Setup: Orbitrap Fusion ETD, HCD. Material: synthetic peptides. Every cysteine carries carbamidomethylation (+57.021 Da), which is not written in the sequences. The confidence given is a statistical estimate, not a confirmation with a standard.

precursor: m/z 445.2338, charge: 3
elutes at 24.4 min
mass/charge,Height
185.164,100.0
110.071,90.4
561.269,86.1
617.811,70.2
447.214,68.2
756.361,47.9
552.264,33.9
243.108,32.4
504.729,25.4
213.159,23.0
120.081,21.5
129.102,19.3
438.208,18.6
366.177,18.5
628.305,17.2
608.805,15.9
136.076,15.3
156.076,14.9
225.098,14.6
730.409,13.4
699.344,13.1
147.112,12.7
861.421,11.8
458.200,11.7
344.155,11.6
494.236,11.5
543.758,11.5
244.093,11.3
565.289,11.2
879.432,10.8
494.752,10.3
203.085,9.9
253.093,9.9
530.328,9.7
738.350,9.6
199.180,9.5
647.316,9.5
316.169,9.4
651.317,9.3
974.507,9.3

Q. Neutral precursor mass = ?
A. 1332.680 Da, from (m/z − 1.00728) × 3.

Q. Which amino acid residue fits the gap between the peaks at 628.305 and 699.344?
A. The spacing comes out at 71.039. That corresponds to alanine (A), residue mass 71.037.

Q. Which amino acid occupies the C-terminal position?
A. S, that is, serine.

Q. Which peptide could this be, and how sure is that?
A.
1. VLLDHGAGINTHS, 0.99

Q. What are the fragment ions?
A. 110.071 H immonium, 185.164 a2, 213.159 b2, 225.098 y2-H2O, 243.108 y2, 253.093 internal-DH, 344.155 y3, 366.177 internal-LDH, 438.208 y9-H2O²⁺, 447.214 y9²⁺, 458.200 y4, 504.729 y10²⁺, 552.264 y11-H2O²⁺, 561.269 y11²⁺, 608.805 y12-H2O²⁺, 617.811 y12²⁺, 628.305 y6, 699.344 y7, 738.350 y8-H2O, 756.361 y8

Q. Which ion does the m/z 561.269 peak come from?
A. What appears at m/z 561.269 is y11²⁺, namely the last 11 residues (LDHGAGINTHS), charge 2+.